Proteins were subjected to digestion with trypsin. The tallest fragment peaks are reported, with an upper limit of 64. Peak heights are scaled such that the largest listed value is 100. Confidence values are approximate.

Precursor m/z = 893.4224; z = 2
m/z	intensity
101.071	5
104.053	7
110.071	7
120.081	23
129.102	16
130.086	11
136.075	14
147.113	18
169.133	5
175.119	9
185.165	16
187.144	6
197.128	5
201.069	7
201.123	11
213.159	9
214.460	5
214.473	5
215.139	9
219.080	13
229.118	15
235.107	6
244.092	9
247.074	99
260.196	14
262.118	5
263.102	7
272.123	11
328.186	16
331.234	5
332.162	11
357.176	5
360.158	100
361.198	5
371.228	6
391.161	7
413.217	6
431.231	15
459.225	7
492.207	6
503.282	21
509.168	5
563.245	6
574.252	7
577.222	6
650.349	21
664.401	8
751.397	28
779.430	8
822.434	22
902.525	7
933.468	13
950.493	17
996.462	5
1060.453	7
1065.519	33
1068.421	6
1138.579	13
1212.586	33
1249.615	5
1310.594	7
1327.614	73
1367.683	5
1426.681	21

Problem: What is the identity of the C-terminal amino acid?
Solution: K (lysine).

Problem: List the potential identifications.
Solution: MDLVDFDQATFNEIK
P(correct): 99%

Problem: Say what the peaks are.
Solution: 101.071 Imm-Q, 104.053 Imm-M, 120.081 Imm-F, 129.102 y_1-H2O, 130.086 y_1-NH3, 147.113 y_1, 185.165 LV-CO internal, 201.123 DL-CO internal, 213.159 LV internal, 219.080 a_2, 229.118 DL internal, 235.107 DF-CO internal, 244.092 DQ internal, 247.074 b_2, 260.196 y_2, 262.118 FN internal, 263.102 DF internal, 328.186 DLV internal, 332.162 a_3, 357.176 NEI internal, 360.158 b_3, 371.228 y_3-H2O, 391.161 FDQ internal, 431.231 a_4, 459.225 b_4, 492.207 TFNE internal, 503.282 y_4, 574.252 b_5, 650.349 y_5, 751.397 y_6, 822.434 y_7, 933.468 y_8-NH3, 950.493 y_8, 1065.519 y_9, 1212.586 y_10, 1310.594 y_11-NH3, 1327.614 y_11, 1426.681 y_12

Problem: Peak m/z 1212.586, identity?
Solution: What appears at m/z 1212.586 is y_10, namely the last 10 residues (FDQATFNEIK), charge 1+.

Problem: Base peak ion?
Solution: The identity of the m/z 360.158 peak is b_3: the first 3 residues (MDL), charge 1+.

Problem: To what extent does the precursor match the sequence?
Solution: The error is +0.6 ppm, given a calculated m/z of 893.4218.